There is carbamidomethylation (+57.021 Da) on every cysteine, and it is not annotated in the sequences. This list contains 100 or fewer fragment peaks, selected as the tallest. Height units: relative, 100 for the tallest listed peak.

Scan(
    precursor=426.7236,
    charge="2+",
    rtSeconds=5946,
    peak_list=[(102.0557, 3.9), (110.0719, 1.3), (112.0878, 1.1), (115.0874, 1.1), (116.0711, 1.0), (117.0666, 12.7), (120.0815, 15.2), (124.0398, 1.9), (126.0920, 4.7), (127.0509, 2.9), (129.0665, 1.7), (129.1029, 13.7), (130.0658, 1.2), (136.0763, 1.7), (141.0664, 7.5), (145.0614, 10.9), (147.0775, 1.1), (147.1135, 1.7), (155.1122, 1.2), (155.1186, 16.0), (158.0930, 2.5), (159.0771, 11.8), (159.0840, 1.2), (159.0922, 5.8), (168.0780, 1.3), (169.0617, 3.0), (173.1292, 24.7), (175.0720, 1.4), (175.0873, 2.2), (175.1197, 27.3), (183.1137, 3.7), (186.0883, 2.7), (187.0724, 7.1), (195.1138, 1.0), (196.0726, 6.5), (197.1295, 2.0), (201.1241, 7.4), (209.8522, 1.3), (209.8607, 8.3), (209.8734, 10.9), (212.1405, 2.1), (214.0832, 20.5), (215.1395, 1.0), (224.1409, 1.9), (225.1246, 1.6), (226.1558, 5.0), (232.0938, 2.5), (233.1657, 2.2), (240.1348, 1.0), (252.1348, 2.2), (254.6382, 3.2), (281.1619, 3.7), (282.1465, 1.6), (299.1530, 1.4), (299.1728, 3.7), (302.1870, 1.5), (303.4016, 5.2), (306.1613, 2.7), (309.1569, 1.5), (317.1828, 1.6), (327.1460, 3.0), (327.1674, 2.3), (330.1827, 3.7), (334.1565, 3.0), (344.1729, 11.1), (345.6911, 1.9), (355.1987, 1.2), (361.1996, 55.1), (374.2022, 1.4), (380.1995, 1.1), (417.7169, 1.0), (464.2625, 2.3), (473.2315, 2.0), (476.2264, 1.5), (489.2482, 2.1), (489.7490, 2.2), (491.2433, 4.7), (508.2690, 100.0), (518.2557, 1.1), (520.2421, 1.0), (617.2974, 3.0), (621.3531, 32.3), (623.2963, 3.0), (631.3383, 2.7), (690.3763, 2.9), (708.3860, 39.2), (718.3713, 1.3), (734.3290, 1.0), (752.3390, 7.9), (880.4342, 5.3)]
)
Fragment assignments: y1 at 175.1197; y2 at 361.1996; y3 at 508.2690; y4 at 621.3531; y5 at 708.3860; b2 at 145.0614; b3 at 232.0938; y1-NH3 at 158.0930; y2-NH3 at 344.1729; y3-NH3 at 491.2433; y5-H2O at 690.3763; y5-H2O++ at 345.6911; b2-H2O at 127.0509; b3-H2O at 214.0832; b4-H2O at 327.1674; a2 at 117.0666; p-H2O++ at 417.7169; SS-CO internal at 147.0775; SL-CO internal at 173.1292; SS internal at 175.0720; SL-H2O internal at 183.1137; SL internal at 201.1241; FW-CO internal at 306.1613; FW internal at 334.1565; imm. R-NH3 at 112.0878; imm. F at 120.0815; imm. W at 159.0922
Interpretation: GSSLFWR
Reliability: 0.99
Modifications: none; Calculated monoisotopic mass: 851.4290 Da; Matched intensity: 66%; Bond coverage: 5 of 6; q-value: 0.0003; Source protein: LD43650p (Mtch, Q9V3Y4); Residues: 287-293; Organism: Drosophila melanogaster

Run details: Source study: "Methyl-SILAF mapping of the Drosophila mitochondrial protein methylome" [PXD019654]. The sample comes from Drosophila melanogaster. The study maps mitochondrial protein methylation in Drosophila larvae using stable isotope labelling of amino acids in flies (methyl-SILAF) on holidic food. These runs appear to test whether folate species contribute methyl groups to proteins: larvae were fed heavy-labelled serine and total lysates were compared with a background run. Cleaved with trypsin. Fragmented using HCD.